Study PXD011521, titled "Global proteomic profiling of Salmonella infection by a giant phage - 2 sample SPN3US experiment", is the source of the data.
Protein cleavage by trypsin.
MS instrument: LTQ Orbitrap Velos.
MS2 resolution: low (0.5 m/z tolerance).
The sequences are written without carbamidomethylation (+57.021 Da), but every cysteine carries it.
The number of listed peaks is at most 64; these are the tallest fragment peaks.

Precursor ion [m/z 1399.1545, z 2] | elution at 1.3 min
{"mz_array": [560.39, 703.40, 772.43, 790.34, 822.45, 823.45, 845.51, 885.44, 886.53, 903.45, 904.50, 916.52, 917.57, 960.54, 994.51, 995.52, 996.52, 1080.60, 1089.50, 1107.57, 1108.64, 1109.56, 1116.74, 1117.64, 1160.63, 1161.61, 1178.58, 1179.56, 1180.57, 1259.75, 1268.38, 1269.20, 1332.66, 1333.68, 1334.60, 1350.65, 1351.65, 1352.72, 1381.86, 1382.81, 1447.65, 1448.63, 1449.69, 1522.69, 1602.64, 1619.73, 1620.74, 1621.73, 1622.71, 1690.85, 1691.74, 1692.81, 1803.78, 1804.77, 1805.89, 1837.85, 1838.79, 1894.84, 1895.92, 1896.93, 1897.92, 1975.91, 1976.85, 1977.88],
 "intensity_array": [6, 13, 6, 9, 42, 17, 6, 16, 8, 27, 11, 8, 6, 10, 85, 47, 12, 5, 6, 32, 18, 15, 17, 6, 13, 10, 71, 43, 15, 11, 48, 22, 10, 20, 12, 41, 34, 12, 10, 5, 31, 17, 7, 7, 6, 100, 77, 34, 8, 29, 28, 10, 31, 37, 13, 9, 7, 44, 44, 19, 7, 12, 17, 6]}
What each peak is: 1619.73 (y15); 994.51 (y9); 1620.74 (y15 13C); 1178.58 (b11); 1268.38 (y24^2+); 995.52 (y9 13C); 1895.92 (y18 13C); 1894.84 (y18); 1179.56 (b11 13C); 822.45 (y7); 1350.65 (y12); 1804.77 (b17 13C); 1351.65 (y12 13C); 1107.57 (b10); 1447.65 (b14); 1803.78 (b17); 1690.85 (y16); 1691.74 (y16 13C); 903.45 (b8); 1333.68 (y12-NH3); 1108.64 (b10 13C); 1116.74 (y21^2+); 1976.85 (b19 13C); 823.45 (y7 13C); 885.44 (b8-H2O); 1109.56 (y10); 1160.63 (b11-H2O); 703.40 (b6); 1334.60 (y12-NH3 13C); 1975.91 (b19); 904.50 (b8 13C); 960.54 (b9); 1161.61 (b11-H2O 13C); 1332.66 (b13); 1837.85 (y17); 790.34 (b7); 886.53 (b8-H2O 13C); 1838.79 (y17 13C); 1522.69 (y14); 560.39 (y5); 772.43 (b7-H2O); 1089.50 (b10-H2O); 1602.64 (y15-NH3)
Top candidate: FDGFVHSIGFAPGDQLDGDYVNAVTR (0.99)
Modified residues: none; Formula: C126H181N33O40; Share of listed intensity explained: 83%; Order not shown by the fragments: F1-D2, G3-V5, Q15-L16, G18-D19, Y20-V21, N22-R26